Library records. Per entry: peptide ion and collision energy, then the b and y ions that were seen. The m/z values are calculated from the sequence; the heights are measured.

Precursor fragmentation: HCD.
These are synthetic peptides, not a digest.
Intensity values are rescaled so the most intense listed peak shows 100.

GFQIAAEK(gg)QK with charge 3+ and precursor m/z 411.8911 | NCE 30
147.11 25 y_1+
205.10 47 b_2+
275.17 25 y_2+
333.16 38 b_3+
359.20 11 y_5++
394.72 13 y_6++
446.24 8 b_4+
451.26 4 y_7++
517.31 64 y_3+
646.35 59 y_4+
717.39 85 y_5+
788.43 100 y_6+
901.51 5 y_7+

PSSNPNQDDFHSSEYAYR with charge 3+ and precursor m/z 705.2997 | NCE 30
175.12 14 y_1+
185.09 30 b_2+
272.12 8 b_3+
338.18 6 y_2+
386.17 21 b_4+
409.22 8 y_3+
506.73 18 y_8++
572.28 15 y_4+
580.26 17 y_9++
620.25 5 b_11++
637.78 7 y_10++
695.29 6 y_11++
701.33 7 y_5+
759.32 7 y_12++
788.36 29 y_6+
816.34 17 y_13++
840.35 4 b_8+
864.87 100 y_14++
875.39 74 y_7+
921.89 8 y_15++
955.38 10 b_9+
965.40 13 y_16++
1008.92 18 y_17++
1012.45 26 y_8+
1102.44 4 b_10+
1159.52 12 y_9+
1274.54 10 y_10+
1389.57 8 y_11+
1517.63 5 y_12+

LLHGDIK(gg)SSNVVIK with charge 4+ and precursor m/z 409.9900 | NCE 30
147.11 100 y_1+
180.14 5 y_3++
227.18 6 b_2+
229.67 4 y_4++
260.20 88 y_2+
268.64 9 b_5++
325.19 3 b_6++
359.27 83 y_3+
364.23 28 b_3+
421.26 4 b_4+
446.26 6 b_7++
458.33 29 y_4+
489.77 4 b_8++
494.79 4 y_8++
533.29 4 b_9++
536.28 57 b_5+
572.38 9 y_5+
590.31 8 b_10++
649.37 41 b_6+
659.41 7 y_6+
705.89 2 y_12++
746.44 19 y_7+
891.50 7 b_7+

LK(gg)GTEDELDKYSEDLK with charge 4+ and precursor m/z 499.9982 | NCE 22
147.11 7 y_1+
178.62 4 b_2++
257.65 4 b_4++
260.20 36 y_2+
296.15 2 y_5++
322.17 12 b_5++
356.23 10 b_2+
370.86 3 y_9+++
375.22 5 y_3+
377.68 3 y_6++
379.69 21 b_6++
413.25 3 b_3+
413.87 1 y_10+++
441.73 6 y_7++
444.21 12 b_7++
452.22 11 y_11+++
495.23 4 y_12+++
499.25 60 y_8++
500.75 12 b_8++
504.27 6 y_4+
514.30 15 b_4+
528.91 3 y_13+++
547.92 5 y_14+++
555.79 100 y_9++
591.30 15 y_5+
620.31 50 y_10++
622.31 12 b_10++
628.63 37 y_15+++
643.34 21 b_5+
677.82 99 y_11++
703.84 2 b_11++
742.34 30 y_12++
747.36 3 b_12++
754.36 8 y_6+
758.37 22 b_6+
821.38 17 y_14++
869.39 4 b_14++
882.46 2 y_7+
887.41 15 b_7+
997.48 2 y_8+
1115.52 2 b_9+

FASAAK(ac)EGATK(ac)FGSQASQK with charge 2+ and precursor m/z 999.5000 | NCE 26
147.11 3 y_1+
219.11 3 b_2+
275.17 5 y_2+
306.14 6 b_3+
362.20 23 y_3+
377.18 5 b_4+
433.24 21 y_4+
448.22 14 b_5+
618.32 16 b_6+
648.33 12 y_6+
705.35 44 y_7+
747.37 14 b_7+
775.89 13 y_14++
811.41 11 y_15++
852.42 67 y_8+
875.43 6 b_9+
890.45 4 y_17++
976.47 7 b_10+
1022.53 38 y_9+
1123.57 52 y_10+
1146.58 5 b_11+
1194.61 20 y_11+
1251.63 100 y_12+
1380.68 66 y_13+
1550.78 22 y_14+
1621.82 12 y_15+

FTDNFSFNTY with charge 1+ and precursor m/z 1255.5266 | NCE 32
182.08 6 y_1+
249.12 43 b_2+
283.13 13 y_2+
364.15 45 b_3+
397.17 8 y_3+
478.19 100 b_4+
625.26 90 b_5+
712.29 27 b_6+
859.36 12 b_7+
973.41 7 b_8+
1074.45 3 b_9+

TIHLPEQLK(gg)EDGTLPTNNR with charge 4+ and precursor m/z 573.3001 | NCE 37
175.12 11 y_1+
215.14 4 b_2+
289.16 2 y_2+
301.16 32 y_5++
352.20 52 b_3+
392.22 5 b_9+++
403.20 13 y_3+
465.28 23 b_4+
504.25 38 y_4+
562.33 1 b_5+
601.31 100 y_5+
691.38 6 b_6+
714.39 4 y_6+
819.44 9 b_7+
872.46 2 y_8+
932.52 7 b_8+

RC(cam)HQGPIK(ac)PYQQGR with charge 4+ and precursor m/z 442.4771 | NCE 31
175.12 12 y_1+
227.60 3 b_3++
232.14 17 y_2+
291.63 9 b_4++
317.14 4 b_2+
320.14 47 b_5++
340.51 7 b_8+++
360.20 51 y_3+
368.67 32 b_6++
374.69 10 y_6++
425.21 71 b_7++
454.20 34 b_3+
488.26 100 y_4+
510.26 99 b_8++
558.79 2 b_9++
582.26 21 b_4+
639.28 38 b_5+
651.32 28 y_5+
704.35 3 b_11++
748.37 84 y_6+
849.41 19 b_7+
1019.52 6 b_8+

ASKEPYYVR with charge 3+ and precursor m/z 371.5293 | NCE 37
159.08 10 b_2+
175.12 100 y_1+
274.19 39 y_2+
287.17 6 b_3+
416.21 15 b_4+
437.25 74 y_3+
477.76 8 y_7++
513.27 5 b_5+
600.31 24 y_4+
697.37 57 y_5+
826.41 14 y_6+

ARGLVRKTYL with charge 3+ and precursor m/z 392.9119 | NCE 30
132.10 94 y_1+
228.15 8 b_2+
249.16 4 b_5++
285.17 4 b_3+
295.17 13 y_2+
327.21 15 b_6++
391.26 46 b_7++
398.25 19 b_4+
441.79 42 b_8++
475.30 8 y_8++
497.32 6 b_5+
523.32 100 b_9++
524.31 25 y_4+
653.42 4 b_6+

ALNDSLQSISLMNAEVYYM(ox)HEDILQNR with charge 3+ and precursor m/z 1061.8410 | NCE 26
185.13 4 b_2+
414.20 14 b_4+
501.23 12 b_5+
614.31 4 b_6+
643.39 4 y_5+
742.37 4 b_7+
749.34 4 y_11++
798.88 5 y_12++
829.41 4 b_8+
955.94 12 y_15++
1021.46 23 y_16++
1024.52 20 y_8+
1029.52 7 b_10+
1078.00 21 y_17++
1121.52 100 y_18++
1178.06 29 y_19++
1221.58 72 y_20++
1285.60 48 y_21++
1342.15 17 y_22++
1385.66 17 y_23++
1443.18 6 y_24++

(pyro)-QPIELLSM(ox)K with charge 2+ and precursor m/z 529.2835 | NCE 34
147.11 16 y_1+
209.09 55 b_2+
294.15 25 y_2+
322.18 12 b_3+
381.18 100 y_3+
425.24 4 y_7++
451.22 70 b_4+
494.26 75 y_4+
564.30 11 b_5+
607.35 58 y_5+
736.39 44 y_6+
849.48 11 y_7+

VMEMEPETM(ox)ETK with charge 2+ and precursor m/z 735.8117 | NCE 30
147.11 2 y_1+
231.12 34 b_2+
248.16 3 y_2+
360.16 39 b_3+
377.20 2 y_3+
426.19 13 y_7++
491.20 5 b_4+
524.24 4 y_4+
620.24 3 b_5+
625.29 9 y_5+
754.33 3 y_6+
851.38 100 y_7+
980.42 20 y_8+
1111.46 23 y_9+
1240.51 23 y_10+
1371.55 2 y_11+